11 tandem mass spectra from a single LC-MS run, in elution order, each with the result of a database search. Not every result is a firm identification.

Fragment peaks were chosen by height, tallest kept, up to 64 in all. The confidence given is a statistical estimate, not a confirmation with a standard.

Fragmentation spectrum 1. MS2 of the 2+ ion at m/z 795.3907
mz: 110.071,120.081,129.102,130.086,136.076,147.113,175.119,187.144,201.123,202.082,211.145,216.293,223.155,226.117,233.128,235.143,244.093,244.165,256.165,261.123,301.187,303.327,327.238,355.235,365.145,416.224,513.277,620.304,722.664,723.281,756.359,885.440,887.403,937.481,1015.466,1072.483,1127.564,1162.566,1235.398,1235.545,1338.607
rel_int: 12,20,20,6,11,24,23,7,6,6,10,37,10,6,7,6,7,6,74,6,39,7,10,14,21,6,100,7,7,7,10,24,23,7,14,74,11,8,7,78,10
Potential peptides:
- AALVYGQMNEPP(ox)GAR (medium, 70%)
Fragment ions:
136.076  imm(Y)
175.119  y(1)
244.093  int NE
256.165  b(3)
327.238  a(4)
355.235  b(4)
416.224  y(4)
513.277  y(5)
756.359  y(7)
887.403  y(8)
1015.466  y(9)
1072.483  y(10)
1235.545  y(11)

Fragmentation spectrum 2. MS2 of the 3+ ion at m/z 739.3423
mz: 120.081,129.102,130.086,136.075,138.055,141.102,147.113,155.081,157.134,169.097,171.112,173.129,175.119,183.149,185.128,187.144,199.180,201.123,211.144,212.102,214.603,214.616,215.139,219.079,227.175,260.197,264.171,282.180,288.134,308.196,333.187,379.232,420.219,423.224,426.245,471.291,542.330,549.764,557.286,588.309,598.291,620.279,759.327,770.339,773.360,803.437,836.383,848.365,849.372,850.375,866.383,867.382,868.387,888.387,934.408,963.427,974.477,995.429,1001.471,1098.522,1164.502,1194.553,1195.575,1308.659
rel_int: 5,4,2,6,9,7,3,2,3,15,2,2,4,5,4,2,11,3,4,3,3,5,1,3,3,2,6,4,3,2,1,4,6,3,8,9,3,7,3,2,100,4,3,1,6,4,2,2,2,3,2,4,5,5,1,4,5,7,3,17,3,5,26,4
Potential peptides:
- IIDGM(ox)GESTAVGDEGGFAPNLK, carrying a sodium ion in place of a proton (+21.982 Da) at an undetermined site (low, 40%)
Fragment ions:
120.081  imm(F)
129.102  y(1)-18
130.086  y(1)-17
147.113  y(1)
199.180  a(2)
227.175  b(2)
260.197  y(2)
471.291  y(4)
542.330  y(5)
803.437  y(8)
963.427  y(20)-64(2+)
995.429  y(20)(2+)

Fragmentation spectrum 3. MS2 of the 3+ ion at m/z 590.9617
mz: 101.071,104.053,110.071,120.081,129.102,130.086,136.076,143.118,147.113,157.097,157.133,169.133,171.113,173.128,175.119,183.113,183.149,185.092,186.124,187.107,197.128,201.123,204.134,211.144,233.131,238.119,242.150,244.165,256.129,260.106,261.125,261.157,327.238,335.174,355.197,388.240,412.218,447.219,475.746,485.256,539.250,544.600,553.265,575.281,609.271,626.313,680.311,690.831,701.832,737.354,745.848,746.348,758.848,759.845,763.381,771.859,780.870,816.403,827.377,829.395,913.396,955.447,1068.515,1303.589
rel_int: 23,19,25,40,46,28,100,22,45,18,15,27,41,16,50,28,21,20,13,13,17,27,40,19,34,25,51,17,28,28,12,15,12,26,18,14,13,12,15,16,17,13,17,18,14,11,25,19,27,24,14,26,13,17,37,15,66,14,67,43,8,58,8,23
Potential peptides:
- IPSAVGYQPTLASEMGK + a sodium ion in place of a proton (+21.982 Da) (site open) (fairly high, 90%)
Fragment ions:
101.071  imm(Q)
104.053  imm(M)
129.102  y(1)-18
130.086  y(1)-17
136.076  imm(Y)
147.113  y(1)
183.149  a(2)
186.124  y(2)-18
187.107  y(2)-17
204.134  y(2)
211.144  b(2)
238.119  int PSA-18
256.129  int PSA
335.174  y(3)
355.197  int PSAV
412.218  int PSAVG
553.265  y(16)(3+)
575.281  int PSAVGY
701.832  y(13)(2+)
737.354  y(14)(2+)
771.859  y(15)-18(2+)
780.870  y(15)(2+)
829.395  y(16)(2+)
955.447  y(9)
1303.589  y(12)

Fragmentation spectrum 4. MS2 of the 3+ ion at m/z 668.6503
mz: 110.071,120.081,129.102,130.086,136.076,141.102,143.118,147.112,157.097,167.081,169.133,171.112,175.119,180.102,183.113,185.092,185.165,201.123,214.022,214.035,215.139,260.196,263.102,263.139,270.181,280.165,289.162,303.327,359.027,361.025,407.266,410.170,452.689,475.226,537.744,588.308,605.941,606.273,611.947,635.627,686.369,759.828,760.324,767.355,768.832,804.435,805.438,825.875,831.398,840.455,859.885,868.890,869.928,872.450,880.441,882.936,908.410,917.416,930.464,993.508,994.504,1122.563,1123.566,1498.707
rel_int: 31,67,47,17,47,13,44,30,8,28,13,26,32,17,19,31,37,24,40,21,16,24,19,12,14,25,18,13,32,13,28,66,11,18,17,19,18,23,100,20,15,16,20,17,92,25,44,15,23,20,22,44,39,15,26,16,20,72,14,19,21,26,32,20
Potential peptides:
- VAPSLPENVEVNELGENR with a calcium ion in place of two protons (+37.947 Da) (unlocalised) (fairly high, 90%)
Fragment ions:
143.118  a(2)
171.112  b(2)
175.119  y(1)
289.162  y(2)
475.226  y(4)
588.308  y(5)
611.947  y(16)(3+)
635.627  y(17)(3+)
759.828  y(13)-18(2+)
760.324  y(13)-17(2+)
768.832  y(13)(2+)
831.398  y(7)
859.885  y(15)-18(2+)
868.890  y(15)(2+)
908.410  y(16)-18(2+)
917.416  y(16)(2+)
930.464  y(8)

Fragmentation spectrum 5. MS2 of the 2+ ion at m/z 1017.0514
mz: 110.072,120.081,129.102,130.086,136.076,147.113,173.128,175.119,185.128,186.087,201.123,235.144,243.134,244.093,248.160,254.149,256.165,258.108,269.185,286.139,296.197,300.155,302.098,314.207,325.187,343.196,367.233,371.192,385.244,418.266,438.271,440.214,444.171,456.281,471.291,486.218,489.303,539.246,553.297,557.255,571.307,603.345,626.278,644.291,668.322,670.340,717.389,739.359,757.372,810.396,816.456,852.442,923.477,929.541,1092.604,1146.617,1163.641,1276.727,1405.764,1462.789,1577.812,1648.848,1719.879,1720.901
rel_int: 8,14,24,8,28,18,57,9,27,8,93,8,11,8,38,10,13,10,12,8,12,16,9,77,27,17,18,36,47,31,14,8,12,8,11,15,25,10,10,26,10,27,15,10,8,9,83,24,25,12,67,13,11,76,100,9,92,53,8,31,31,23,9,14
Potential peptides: unassigned

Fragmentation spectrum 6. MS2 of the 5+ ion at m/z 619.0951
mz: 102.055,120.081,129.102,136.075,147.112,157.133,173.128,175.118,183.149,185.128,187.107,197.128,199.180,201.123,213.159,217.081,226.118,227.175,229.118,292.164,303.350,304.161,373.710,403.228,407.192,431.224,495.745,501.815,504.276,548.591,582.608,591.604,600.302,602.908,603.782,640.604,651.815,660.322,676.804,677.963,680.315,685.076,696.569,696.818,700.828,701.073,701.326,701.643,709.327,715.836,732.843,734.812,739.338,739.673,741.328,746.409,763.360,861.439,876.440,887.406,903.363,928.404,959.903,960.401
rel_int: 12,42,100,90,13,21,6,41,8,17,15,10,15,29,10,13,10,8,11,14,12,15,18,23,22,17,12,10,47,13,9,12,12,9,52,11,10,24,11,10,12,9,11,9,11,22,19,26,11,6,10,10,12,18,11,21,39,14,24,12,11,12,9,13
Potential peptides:
- YKDLQDIIAILGM(ox)DELSEEDKNTVER, carrying a calcium ion in place of two protons (+37.947 Da) at an undetermined site (fairly high, 90%)
Fragment ions:
102.055  imm(E)
136.075  imm(Y)
157.133  int IA-28
173.128  int LS-28
175.118  y(1)
185.128  int IA
199.180  int II-28
201.123  int LS
217.081  int SE
227.175  int II
229.118  int DL
292.164  b(2)
304.161  y(2)
373.710  y(6)(2+)
403.228  y(3)
407.192  b(3)
431.224  y(7)(2+)
495.745  y(8)(2+)
504.276  y(4)
603.782  y(10)(2+)
651.815  y(11)-17(2+)
660.322  y(11)(2+)
677.963  y(17)(3+)
701.643  y(18)(3+)
715.836  y(12)-18(2+)
739.338  y(19)(3+)
739.673  y(19)(3+) 13C
746.409  y(6)
763.360  b(6)
861.439  y(7)
876.440  b(7)
903.363  y(15)(2+)
959.903  y(16)(2+)
960.401  y(16)(2+) 13C

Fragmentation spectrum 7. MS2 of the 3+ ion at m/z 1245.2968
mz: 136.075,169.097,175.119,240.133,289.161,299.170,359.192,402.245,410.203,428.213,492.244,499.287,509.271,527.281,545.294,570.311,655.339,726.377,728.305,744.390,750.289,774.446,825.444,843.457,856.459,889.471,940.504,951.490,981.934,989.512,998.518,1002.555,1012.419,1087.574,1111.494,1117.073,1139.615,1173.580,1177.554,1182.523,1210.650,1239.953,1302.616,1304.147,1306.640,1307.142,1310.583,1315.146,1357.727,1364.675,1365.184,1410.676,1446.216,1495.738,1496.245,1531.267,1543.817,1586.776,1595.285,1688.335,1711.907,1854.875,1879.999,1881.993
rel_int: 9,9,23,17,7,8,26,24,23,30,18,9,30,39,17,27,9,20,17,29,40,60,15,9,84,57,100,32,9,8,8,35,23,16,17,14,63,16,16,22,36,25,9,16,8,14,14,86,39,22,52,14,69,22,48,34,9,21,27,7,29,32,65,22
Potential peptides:
- GSITSVQAVYVPADDLTDPAPASVFAHLDATTVLNR and a sodium ion in place of a proton (+21.982 Da), position not fixed by the fragments (fairly high, 90%)
Fragment ions:
136.075  imm(Y)
169.097  int PA
175.119  y(1)
240.133  b(3)-18
289.161  y(2)
299.170  int VQA
359.192  b(4)
402.245  y(3)
428.213  b(5)-18
527.281  b(6)-18
545.294  b(6)
570.311  y(10)(2+)
655.339  b(7)-18
726.377  b(8)-18
744.390  b(8)
774.446  y(7)
825.444  b(9)-18
843.457  b(9)
856.459  y(16)(2+)
889.471  y(8)
940.504  y(18)(2+)
1002.555  y(9)
1087.574  b(11)-18
1139.615  y(10)
1173.580  y(22)(2+)
1210.650  y(11)
1306.640  y(25)-17(2+)
1307.142  y(25)-17(2+) 13C
1315.146  y(25)(2+)
1357.727  y(12)
1364.675  y(26)(2+)
1365.184  y(26)(2+) 13C
1446.216  y(27)(2+)
1495.738  y(28)(2+)
1496.245  y(28)(2+) 13C
1531.267  y(29)(2+)
1543.817  y(14)
1586.776  y(30)-17(2+)
1595.285  y(30)(2+)
1688.335  y(32)(2+)
1711.907  y(16)
1854.875  b(18)
1879.999  y(18)

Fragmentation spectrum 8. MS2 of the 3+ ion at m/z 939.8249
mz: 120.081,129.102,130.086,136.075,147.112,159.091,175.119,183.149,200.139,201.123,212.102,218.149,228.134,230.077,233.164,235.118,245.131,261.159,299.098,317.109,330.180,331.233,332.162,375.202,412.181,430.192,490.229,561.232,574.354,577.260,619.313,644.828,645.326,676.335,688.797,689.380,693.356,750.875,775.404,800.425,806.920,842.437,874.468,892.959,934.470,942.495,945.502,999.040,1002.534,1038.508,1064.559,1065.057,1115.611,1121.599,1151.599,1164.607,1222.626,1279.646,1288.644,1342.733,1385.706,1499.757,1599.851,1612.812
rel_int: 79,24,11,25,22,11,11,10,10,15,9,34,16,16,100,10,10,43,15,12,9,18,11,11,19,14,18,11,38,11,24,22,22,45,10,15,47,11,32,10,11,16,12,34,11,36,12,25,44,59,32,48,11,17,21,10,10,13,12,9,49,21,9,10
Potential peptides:
- FLNDSLMLVTALNPHIGYEN(deam)AATIAK (high, 99%)
Formula: C127H201N31O39S; Bonds covered: 20 of 25
Fragment ions:
120.081  imm(F)
129.102  y(1)-18
130.086  y(1)-17
136.075  imm(Y)
147.112  y(1)
200.139  y(2)-18
201.123  y(2)-17
212.102  int NP
218.149  y(2)
228.134  int LN
230.077  int ND
233.164  a(2)
235.118  int PH
245.131  int LM
261.159  b(2)
299.098  int NDS-18
317.109  int NDS
331.233  y(3)
332.162  int SLM
375.202  b(3)
430.192  int LNDS
490.229  b(4)
574.354  y(6)
577.260  b(5)
644.828  y(12)(2+)
645.326  y(12)(2+) 13C
689.380  y(7)
693.356  y(13)(2+)
806.920  y(15)(2+)
842.437  y(16)(2+)
892.959  y(17)(2+)
934.470  b(8)
942.495  y(18)(2+)
999.040  y(19)(2+)
1038.508  y(10)
1064.559  y(20)(2+)
1065.057  y(20)(2+) 13C
1151.599  y(11)
1164.607  y(22)(2+)
1288.644  y(12)
1385.706  y(13)
1499.757  y(14)

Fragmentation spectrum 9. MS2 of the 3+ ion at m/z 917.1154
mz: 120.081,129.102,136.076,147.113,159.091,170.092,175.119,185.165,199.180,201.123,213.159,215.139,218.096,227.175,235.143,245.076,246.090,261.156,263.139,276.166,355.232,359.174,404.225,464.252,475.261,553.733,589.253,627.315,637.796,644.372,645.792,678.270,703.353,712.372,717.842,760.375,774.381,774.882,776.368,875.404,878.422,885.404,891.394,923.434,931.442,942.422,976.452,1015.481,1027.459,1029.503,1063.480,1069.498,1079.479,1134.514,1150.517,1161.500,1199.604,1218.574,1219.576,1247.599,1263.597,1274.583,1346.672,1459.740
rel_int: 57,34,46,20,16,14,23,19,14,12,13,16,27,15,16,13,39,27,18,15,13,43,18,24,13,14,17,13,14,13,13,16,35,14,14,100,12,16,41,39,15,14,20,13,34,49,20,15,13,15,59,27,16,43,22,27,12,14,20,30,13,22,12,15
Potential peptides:
- NMITGAAQM(ox)DGAILVIASTDGPMAQTR (high, 99%)
Formula: C113H193N33O40S3; Bonds covered: 14 of 26
Fragment ions:
175.119  y(1)
218.096  a(2)
246.090  b(2)
276.166  y(2)
355.232  int GAIL
359.174  b(3)
404.225  y(3)
475.261  y(4)
703.353  y(6)
760.375  y(7)
875.404  y(8)
976.452  y(9)
1063.480  y(10)
1134.514  y(11)
1247.599  y(12)
1346.672  y(13)

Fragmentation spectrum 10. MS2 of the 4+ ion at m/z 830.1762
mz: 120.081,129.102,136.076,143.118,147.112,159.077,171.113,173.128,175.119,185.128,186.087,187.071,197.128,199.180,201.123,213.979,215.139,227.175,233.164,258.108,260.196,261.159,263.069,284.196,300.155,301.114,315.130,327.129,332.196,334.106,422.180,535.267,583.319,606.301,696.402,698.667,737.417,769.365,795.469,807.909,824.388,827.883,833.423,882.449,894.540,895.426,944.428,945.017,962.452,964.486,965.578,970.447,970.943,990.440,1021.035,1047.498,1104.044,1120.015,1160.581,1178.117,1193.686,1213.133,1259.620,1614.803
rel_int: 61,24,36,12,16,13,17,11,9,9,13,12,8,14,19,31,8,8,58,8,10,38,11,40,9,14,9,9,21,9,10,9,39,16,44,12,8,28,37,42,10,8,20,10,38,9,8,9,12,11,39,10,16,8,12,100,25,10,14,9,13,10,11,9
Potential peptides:
- FLAADM(ox)VQAANSGHPGAPMGLADIAVVLGEHLK picked at isotope +1 (low, 55%)
- FLAADMVQAANSGHP(ox)GAPMGLADIAVVLGEHLK picked at isotope +1 (very low, 25%)
- FLAADMVQAANSGHPGAPM(ox)GLADIAVVLGEHLK picked at isotope +1 (very low, 10%)
The peaks do not settle the modification site.
Fragment ions for the first candidate:
120.081  imm(F)
129.102  y(1)-18
147.112  y(1)
233.164  a(2)
258.108  int AAD
260.196  y(2)
261.159  b(2)
284.196  int IAV
300.155  int LAD
332.196  b(3)
334.106  int ADM(ox)
583.319  y(5)
696.402  y(6)
795.469  y(7)
827.883  b(17)(2+)
894.540  y(8)
965.578  y(9)
970.447  b(20)(2+)
970.943  b(20)(2+) 13C
1120.015  b(23)(2+)
1193.686  y(11)
1213.133  y(25)(2+)

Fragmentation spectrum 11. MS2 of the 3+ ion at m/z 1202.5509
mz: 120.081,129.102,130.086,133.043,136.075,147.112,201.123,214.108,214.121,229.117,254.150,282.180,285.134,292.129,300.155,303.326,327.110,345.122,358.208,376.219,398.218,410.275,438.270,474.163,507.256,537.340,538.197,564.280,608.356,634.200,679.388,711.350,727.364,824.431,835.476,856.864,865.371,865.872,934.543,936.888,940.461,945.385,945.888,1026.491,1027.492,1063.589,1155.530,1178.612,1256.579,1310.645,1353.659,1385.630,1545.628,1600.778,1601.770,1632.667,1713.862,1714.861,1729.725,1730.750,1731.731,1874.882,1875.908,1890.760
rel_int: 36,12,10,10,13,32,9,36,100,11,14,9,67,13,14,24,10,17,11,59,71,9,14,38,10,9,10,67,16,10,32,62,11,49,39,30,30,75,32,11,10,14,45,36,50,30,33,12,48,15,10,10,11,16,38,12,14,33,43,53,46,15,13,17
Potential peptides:
- FHIPLAGVVENM(ox)SGFIC(cam)PSC(cam)DTESDIFGMGTAK picked at isotope +2 (medium, 75%)
- FHIPLAGVVENMSGFIC(cam)P(ox)SC(cam)DTESDIFGMGTAK picked at isotope +2 (very low, 20%)
The peaks do not settle the modification site.
Fragment ions for the first candidate:
120.081  imm(F)
129.102  y(1)-18
130.086  y(1)-17
133.043  imm(C(cam))
147.112  y(1)
201.123  y(2)-17
229.117  int VE
282.180  int PLA
285.134  b(2)
292.129  int SGF
327.110  int C(cam)PS-18
345.122  int C(cam)PS
358.208  y(4)-18
376.219  y(4)
398.218  b(3)
438.270  int PLAGV
507.256  y(5)
537.340  int PLAGVV
564.280  y(6)
608.356  b(5)
679.388  b(6)
711.350  y(7)
824.431  y(8)
835.476  b(8)
934.543  b(9)
1026.491  y(10)
1027.492  y(10) 13C
1063.589  b(10)
1155.530  y(11)
1256.579  y(12)

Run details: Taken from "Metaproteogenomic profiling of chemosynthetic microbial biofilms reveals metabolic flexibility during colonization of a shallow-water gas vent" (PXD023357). The sample: organism: microbial mat metagenome (Epsilon- and Gammaproteobacteria); material: filamentous microbial biofilm; setting: shallow-water marine gas vent, about 3 m depth; extract: total protein, Laemmli buffer and urea, in-gel trypsin digest; method: label-free nanoLC-MS/MS, C18, Q Exactive HF, data-dependent acquisition. The digesting enzyme was trypsin.